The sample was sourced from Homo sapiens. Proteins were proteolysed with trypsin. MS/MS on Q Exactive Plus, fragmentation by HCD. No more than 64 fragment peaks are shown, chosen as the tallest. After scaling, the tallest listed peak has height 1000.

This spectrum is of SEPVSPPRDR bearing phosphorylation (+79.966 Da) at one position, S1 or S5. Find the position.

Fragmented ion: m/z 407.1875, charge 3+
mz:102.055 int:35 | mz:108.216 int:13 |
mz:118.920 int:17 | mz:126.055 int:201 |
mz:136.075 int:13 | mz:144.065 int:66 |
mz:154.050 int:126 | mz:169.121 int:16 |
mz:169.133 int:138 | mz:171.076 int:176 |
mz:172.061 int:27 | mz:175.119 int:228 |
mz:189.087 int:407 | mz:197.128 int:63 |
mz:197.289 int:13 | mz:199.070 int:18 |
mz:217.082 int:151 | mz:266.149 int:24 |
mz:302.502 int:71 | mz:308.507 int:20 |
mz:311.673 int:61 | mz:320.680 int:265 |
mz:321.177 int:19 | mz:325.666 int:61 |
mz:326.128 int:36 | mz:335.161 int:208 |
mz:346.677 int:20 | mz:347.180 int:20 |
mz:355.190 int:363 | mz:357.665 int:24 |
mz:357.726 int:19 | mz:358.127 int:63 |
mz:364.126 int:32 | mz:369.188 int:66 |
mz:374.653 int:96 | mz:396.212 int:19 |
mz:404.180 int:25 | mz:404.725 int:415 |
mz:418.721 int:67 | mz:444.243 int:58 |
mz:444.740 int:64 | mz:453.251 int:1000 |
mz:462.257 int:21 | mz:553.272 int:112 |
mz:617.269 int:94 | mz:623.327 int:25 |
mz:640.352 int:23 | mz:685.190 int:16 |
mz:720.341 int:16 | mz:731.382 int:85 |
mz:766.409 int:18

SEPVS[Phospho]PPRDR, with S5 as the site. b2 at 217.082 and y6++ at 404.180 can be matched with the modification on S5, but not with it on S1.

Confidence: 0.99
What each peak is:
| m/z | ion |
|---|---|
| 453.251 | y8-H3PO4++ |
| 404.725 | y7-H3PO4++ |
| 189.087 | a2 |
| 355.190 | y6-H3PO4++ |
| 320.680 | y5++ |
| 175.119 | y1 |
| 335.161 | y8+++ |
| 217.082 | b2 |
| 169.133 | PV-CO internal |
| 369.188 | PRD internal |
| 197.128 | PV internal |
| 311.673 | y5-H2O++ |
| 102.055 | immonium E |
| 364.126 | PVS[Phospho] internal |
| 623.327 | y5-NH3 |
| 404.180 | y6++ |
| 640.352 | y5 |
| 199.070 | b2-H2O |